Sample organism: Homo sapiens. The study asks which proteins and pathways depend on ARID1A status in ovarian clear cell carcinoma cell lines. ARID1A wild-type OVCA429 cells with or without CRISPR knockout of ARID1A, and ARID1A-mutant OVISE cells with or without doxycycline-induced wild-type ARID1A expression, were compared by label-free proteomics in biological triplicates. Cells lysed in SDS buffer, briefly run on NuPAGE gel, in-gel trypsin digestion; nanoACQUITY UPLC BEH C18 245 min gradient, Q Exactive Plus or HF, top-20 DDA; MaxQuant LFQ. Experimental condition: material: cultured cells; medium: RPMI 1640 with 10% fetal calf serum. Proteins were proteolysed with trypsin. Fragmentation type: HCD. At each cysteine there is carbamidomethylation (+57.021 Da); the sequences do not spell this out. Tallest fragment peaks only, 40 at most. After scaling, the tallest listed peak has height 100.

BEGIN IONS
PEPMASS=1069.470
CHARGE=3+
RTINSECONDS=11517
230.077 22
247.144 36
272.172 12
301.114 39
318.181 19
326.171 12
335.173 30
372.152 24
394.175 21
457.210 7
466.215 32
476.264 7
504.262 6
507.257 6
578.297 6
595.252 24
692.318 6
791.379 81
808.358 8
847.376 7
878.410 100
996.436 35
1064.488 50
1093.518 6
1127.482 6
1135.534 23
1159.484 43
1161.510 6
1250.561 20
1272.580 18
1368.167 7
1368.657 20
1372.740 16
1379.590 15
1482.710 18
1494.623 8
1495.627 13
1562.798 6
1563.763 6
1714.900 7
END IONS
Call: VFAWGMGTNYQLGTGQDEDAWSPVEMMGK at M+1
Estimated confidence: 0.45
Alternative assignments: VFAWGMGTNYQLGTGQ(+0.98)DEDAWSPVEMMGK (0.20); VFAWGMGTNYQ(+0.98)LGTGQDEDAWSPVEMMGK (0.15); VFAWGMGTN(+0.98)YQLGTGQDEDAWSPVEMMGK (0.05)
Protein: Regulator of chromosome condensation (RCC1, P18754)
Residues: 366-394
Measured neutral mass: 3205.388 Da (M+1 peak)
Assigned peaks for the first candidate: y3+ +MGK (335.173); y4+ +M (466.215); y5+ +E (595.252); y7+ +PV (791.379); y8+ +S (878.410); y9+ +W (1064.488); y10+ +A (1135.534); y11+ +D (1250.561); y12+ +E (1379.590); y13+ +D (1494.623); b2+ +VF (247.144); b3+ +A (318.181); b4+ +W (504.262); b6+ +GM (692.318); b10+ (1127.482); b12+ +QL (1368.657); a4+ (476.264); int GQD (301.114); int PVE (326.171); int PVEM (457.210); y13+ iso1 (1495.627)